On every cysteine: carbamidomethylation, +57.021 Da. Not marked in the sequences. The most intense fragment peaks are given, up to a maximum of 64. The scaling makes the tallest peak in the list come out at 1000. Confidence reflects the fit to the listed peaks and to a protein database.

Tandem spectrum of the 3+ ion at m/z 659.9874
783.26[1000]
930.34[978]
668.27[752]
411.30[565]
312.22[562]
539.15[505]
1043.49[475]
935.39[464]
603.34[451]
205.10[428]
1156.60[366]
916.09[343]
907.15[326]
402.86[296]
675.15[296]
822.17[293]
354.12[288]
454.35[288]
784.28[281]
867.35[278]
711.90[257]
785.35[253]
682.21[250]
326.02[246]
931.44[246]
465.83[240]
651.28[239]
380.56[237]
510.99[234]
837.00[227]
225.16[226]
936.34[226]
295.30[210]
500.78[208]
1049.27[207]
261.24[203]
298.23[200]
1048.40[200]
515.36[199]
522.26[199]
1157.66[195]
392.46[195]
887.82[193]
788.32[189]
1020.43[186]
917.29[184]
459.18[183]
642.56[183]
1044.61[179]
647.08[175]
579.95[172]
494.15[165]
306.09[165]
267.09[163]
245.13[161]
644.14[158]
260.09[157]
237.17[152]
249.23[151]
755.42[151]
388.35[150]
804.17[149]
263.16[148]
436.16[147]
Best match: FGTYSHELLFDEQVHR (0.99)
Mods: none
Molecular formula: C90H128N24O27
Precursor mass error: +1.2 ppm
Backbone bonds with an ion: 13 of 15
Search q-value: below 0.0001
From protein: Uncharacterized protein YfjC (yfjC, O31556)
Organism: Bacillus subtilis
Measured neutral mass: 1976.940 Da
Order not fixed by the main ion series: H6-E7, H15-R16
Explained peaks:
783.26[1000] <y6>
930.34[978] <y7>
668.27[752] <y5>
411.30[565] <y3>
312.22[562] <y2>
539.15[505] <y4>
1043.49[475] <y8>
935.39[464] <b8>
603.34[451] <?>
205.10[428] <b2>
1156.60[366] <y9>
916.09[343] <y15^2+>
907.15[326] <?>
402.86[296] <?>
675.15[296] <?>
822.17[293] <b7>
354.12[288] <?>
454.35[288] <?>
784.28[281] <?>
867.35[278] <?>
711.90[257] <y11^2+>
785.35[253] <?>
682.21[250] <?>
326.02[246] <?>
931.44[246] <y7 isotope>
465.83[240] <y7^2+>
651.28[239] <y5-NH3>
380.56[237] <?>
510.99[234] <?>
837.00[227] <y13^2+>
225.16[226] <?>
936.34[226] <b8 isotope>
295.30[210] <?>
500.78[208] <?>
1049.27[207] <?>
261.24[203] <?>
298.23[200] <?>
1048.40[200] <b9>
515.36[199] <?>
522.26[199] <y8^2+ or y4-NH3>
1157.66[195] <y9 isotope>
392.46[195] <?>
887.82[193] <y14^2+>
788.32[189] <?>
1020.43[186] <?>
917.29[184] <?>
459.18[183] <b8-H2O^2+>
642.56[183] <?>
1044.61[179] <y8 isotope>
647.08[175] <?>
579.95[172] <?>
494.15[165] <?>
306.09[165] <b3>
267.09[163] <?>
245.13[161] <?>
644.14[158] <?>
260.09[157] <?>
237.17[152] <?>
249.23[151] <?>
755.42[151] <y12^2+>
388.35[150] <?>
804.17[149] <?>
263.16[148] <?>
436.16[147] <?>

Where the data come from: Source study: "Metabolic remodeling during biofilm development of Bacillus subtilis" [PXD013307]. The biological material was derived from Bacillus subtilis subsp. subtilis NCIB 3610 = ATCC 6051 = DSM 10. Recorded for this sample: strain: NCIB 3610; material: pellicle biofilm cells; time: 32 h. Digested with trypsin. The method of fragmentation was HCD. MS2 resolution: low (0.5 m/z tolerance).